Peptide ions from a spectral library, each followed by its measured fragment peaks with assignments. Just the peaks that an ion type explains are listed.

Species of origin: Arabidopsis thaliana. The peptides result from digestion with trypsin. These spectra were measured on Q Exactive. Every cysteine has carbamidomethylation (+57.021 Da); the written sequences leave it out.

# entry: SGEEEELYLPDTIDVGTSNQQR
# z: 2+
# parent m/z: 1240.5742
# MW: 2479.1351
| m/z | 相対強度 [%] | 帰属 |
| :--- | :--- | :--- |
| 175.12 | 3 | y(1) |
| 187.07 | 2 | GE internal |
| 241.08 | 7 | EE-18 internal |
| 259.09 | 10 | EE internal |
| 274.10 | 6 | b(3) |
| 316.11 | 2 | GEE internal |
| 370.12 | 4 | EEE-18 internal |
| 372.18 | 3 | EEL internal |
| 385.14 | 3 | b(4)-18 |
| 388.13 | 6 | EEE internal |
| 403.14 | 6 | b(4) |
| 514.17 | 6 | b(5)-18 |
| 532.18 | 5 | b(5) |
| 632.31 | 2 | y(5) |
| 643.22 | 6 | b(6)-18 |
| 661.23 | 8 | b(6) |
| 756.31 | 6 | b(7)-18 |
| 774.31 | 10 | b(7) |
| 790.38 | 15 | y(7) |
| 889.45 | 37 | y(8) |
| 937.38 | 5 | b(8) |
| 1004.48 | 11 | y(9) |
| 1117.56 | 3 | y(10) |
| 1218.61 | 19 | y(11) |
| 1333.65 | 2 | y(12) |
| 1412.67 | 3 | y(13)-18 |
| 1413.67 | 9 | y(13)-17 |
| 1430.69 | 100 | y(13) |
| 1543.77 | 24 | y(14) |
| 1706.84 | 16 | y(15) |
| 1819.93 | 3 | y(16) |
Reliability: firm

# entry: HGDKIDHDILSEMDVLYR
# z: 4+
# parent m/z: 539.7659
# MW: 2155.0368
| m/z | 相対強度 [%] | 帰属 |
| :--- | :--- | :--- |
| 158.09 | 4 | y(1)-17 |
| 175.12 | 81 | y(1) |
| 195.09 | 9 | b(2) |
| 321.16 | 23 | y(2)-17 |
| 338.18 | 48 | y(2) |
| 450.70 | 10 | b(8)-18^2+ |
| 451.26 | 99 | y(3) |
| 459.71 | 77 | b(8)^2+ |
| 516.25 | 86 | b(9)^2+ |
| 550.34 | 68 | y(4) |
| 572.79 | 20 | b(10)^2+ |
| 665.36 | 100 | y(5) |
| 680.83 | 9 | b(12)^2+ |
| 796.40 | 19 | y(6) |
Reliability: firm